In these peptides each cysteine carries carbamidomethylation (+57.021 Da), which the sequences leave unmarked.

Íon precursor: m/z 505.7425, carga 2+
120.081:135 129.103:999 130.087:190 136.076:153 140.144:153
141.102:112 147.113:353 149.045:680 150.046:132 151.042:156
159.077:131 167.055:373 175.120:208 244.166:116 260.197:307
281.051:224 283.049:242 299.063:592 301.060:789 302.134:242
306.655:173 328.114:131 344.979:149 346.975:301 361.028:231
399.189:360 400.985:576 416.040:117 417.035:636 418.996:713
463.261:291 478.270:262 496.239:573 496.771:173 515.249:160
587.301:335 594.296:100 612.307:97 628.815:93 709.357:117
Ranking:
1) TGSPTAPPPAD (medium)
Peak assignments: 159.077: b2+; 302.134: y3+; 399.189: y4+; 496.239: y5+; 515.249: b6+; 594.296: b7-H2O+; 612.307: b7+; 709.357: b8+

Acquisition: The proteins had been digested by trypsin. Mass spectrometer LTQ Orbitrap Elite, fragmentation HCD.